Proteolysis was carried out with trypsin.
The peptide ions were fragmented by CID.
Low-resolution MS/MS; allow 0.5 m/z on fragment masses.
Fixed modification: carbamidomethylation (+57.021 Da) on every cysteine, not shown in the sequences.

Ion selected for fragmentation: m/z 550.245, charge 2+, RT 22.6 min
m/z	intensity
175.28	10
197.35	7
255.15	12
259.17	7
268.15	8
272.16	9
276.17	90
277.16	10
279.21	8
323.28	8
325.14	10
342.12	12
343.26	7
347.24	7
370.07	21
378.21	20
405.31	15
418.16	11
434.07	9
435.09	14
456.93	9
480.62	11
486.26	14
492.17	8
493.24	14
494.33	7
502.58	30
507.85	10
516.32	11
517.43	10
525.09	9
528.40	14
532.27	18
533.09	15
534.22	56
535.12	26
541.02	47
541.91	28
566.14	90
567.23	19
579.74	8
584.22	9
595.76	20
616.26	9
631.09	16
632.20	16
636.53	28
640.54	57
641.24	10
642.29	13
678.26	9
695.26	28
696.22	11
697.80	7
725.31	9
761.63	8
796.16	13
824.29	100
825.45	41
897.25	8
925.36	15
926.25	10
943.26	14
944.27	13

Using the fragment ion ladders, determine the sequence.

Taking the precursor at m/z 550.245 with its charge of 2+, we get a neutral mass of 1098.475 Da.

Reading from the C-terminal end, the y series starts at water plus a proton (19.018):
y2 276.17: +257.15 = a gap consistent with A + W, or C(+57.02) + P, or E + K/Q, or R + T
y3 405.31: +129.14 = E
y4 534.22: +128.91 = E
y? 943.26: +409.04 = a gap (residues unknown)
From the last y ion up to MH+: 156.22 = R

With a proton (1.007) as the starting point, the b ladder from the N-terminus reads:
b? 566.14: +565.13 = a gap (residues unknown)
b? 695.26: +129.12 = E
b? 824.29: +129.03 = E
b? 925.36: +101.07 = T
MH+ minus water minus the last b ion: 156.11 = R

These singly charged ions give only part of the sequence: R<gap 409.04>EETR.

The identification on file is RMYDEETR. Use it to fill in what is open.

409.04 Da is MYD, whose residues add up to 409.131.
The peptide's calculated mass is 1098.476 Da.

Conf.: 99%
Annotated peaks: 276.17 = y2, 405.31 = y3, 534.22 = y4, 325.14 = y5++, 943.26 = y7, 566.14 = b4, 695.26 = b5, 824.29 = b6, 925.36 = b7, 434.07 = b3-NH3, 678.26 = b5-NH3, 541.02 = prec-H2O++, 535.12 = y4 isotope, 567.23 = b4 isotope, 696.22 = b5 isotope, 825.45 = b6 isotope, 926.25 = b7 isotope